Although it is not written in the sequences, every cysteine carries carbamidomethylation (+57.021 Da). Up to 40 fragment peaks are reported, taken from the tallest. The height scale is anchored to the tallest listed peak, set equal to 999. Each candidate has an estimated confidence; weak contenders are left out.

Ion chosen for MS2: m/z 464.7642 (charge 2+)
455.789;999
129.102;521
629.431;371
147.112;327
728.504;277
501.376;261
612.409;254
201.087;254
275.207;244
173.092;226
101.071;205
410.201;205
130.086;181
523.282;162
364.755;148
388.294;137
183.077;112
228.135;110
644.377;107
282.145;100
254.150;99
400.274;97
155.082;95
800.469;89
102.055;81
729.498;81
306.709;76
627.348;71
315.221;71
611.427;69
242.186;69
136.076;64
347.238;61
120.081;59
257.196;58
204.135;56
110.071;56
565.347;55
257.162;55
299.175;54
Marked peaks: 147.112 = y1; 204.135 = y2; 644.377 = y6; 800.469 = y8; 129.102 = y1-H2O; 130.086 = y1-NH3; 257.162 = y3-H2O; 627.348 = y6-NH3; 101.071 = a2
Top hit: GAGVQQLAGK (90%)
Calculated monoisotopic mass: 927.5138 Da; Mass error: +0.1 ppm; Share of listed intensity explained: 24%; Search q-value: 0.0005; Protein match: Ribosomal RNA processing 1 (Rrp1, A0A3L7IEK8); Protein positions: 421-430; Protein's organism: Cricetulus griseus; Stretches of unproven order: G1-A2, G3-V4, Q5-A8
Probable co-eluting peptide: EAVQLLKK (2+, m/z 464.79): 201.087 = b2; 275.207 = y2; 388.294 = y3; 501.376 = y4; 629.431 = y5; 728.504 = y6

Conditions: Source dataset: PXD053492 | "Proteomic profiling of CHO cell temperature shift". Sample organism: Cricetulus griseus. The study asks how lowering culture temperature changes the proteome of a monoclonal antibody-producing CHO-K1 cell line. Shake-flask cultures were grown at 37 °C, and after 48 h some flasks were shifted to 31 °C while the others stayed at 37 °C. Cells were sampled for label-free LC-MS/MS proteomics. Sample details: strain: CHO-K1 (monoclonal antibody producing); material: cells; medium: SFM-II; treatment: 37 °C (no shift). The enzyme used for digestion was trypsin. Spectra were recorded on Orbitrap Eclipse using HCD fragmentation.